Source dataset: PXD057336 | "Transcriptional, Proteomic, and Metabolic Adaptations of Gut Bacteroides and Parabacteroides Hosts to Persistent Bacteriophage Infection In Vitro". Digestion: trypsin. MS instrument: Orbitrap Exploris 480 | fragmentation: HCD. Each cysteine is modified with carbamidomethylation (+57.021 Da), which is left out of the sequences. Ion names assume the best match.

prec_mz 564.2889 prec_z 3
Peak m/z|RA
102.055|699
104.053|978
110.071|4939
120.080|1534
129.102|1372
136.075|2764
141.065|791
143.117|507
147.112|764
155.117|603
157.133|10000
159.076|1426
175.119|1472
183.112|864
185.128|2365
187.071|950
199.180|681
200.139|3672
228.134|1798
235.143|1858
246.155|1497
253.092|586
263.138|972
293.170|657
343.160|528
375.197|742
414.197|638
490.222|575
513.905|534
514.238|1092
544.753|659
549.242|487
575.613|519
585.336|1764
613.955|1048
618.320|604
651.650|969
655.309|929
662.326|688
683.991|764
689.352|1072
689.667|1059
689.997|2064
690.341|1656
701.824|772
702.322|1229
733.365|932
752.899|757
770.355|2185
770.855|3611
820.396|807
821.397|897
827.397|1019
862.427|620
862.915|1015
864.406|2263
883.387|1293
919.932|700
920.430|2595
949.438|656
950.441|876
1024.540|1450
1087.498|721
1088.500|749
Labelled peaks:
| m/z | ion |
|---|---|
| 175.119 | y1+ |
| 585.336 | y5+ |
| 293.170 | y5++ |
| 1024.540 | y9+ |
| 752.899 | y13++ |
| 187.071 | b2+ |
| 159.076 | a2+ |
| 102.055 | E immonium |
| 104.053 | M immonium |
| 110.071 | H immonium |
Ranked matches:
1. GEMLVHPDNLPVVDR (highly likely, 90%)
Chemical formula: C73H119N21O23S; Precursor error: -3.5 ppm; Share of listed intensity explained: 17%; Cleavages seen: 4 of 14; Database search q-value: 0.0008
Probably mixed in: ALNLDAIHDTVHEMAKDEAR [z=4] - b2+ 185.128, y2+ 246.155, y3+ 375.197, y4+ 490.222, y5+ 618.320, y6+ 689.352, y7+ 820.396, y8+ 949.438